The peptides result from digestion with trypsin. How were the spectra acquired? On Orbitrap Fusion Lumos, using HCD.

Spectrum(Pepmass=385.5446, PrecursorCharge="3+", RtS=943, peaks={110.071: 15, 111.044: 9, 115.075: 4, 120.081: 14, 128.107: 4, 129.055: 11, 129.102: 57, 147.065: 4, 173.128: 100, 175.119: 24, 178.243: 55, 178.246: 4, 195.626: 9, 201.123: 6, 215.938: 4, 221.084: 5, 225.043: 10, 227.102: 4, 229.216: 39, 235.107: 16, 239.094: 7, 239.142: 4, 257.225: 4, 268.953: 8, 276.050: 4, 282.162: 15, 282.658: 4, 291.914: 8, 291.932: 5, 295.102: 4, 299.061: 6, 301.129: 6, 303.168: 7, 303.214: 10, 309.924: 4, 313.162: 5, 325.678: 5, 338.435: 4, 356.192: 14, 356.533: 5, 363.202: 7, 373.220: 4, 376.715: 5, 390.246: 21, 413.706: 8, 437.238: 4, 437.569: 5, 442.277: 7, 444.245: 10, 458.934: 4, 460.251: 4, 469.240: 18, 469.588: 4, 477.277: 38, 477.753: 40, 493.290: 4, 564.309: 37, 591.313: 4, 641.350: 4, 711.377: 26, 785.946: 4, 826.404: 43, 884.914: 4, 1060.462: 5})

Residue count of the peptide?
A total of 10 residues.

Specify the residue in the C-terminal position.
R, that is, arginine.

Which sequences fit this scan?
1. SLKDFSSSKR: secure, 99%

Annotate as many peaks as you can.
175.119 [y1], 303.214 [y2], 390.246 [y3], 195.626 [y3++], 477.277 [y4], 239.142 [y4++], 564.309 [y5], 282.658 [y5++], 711.377 [y6], 356.192 [y6++], 826.404 [y7], 413.706 [y7++], 477.753 [y8++], 356.533 [y9+++], 201.123 [b2], 444.245 [b4], 591.313 [b5], 373.220 [y3-NH3], 460.251 [y4-NH3], 469.240 [y8-NH3++], 173.128 [a2], 235.107 [internal FS], 303.168 [internal SSK], 120.081 [immonium F]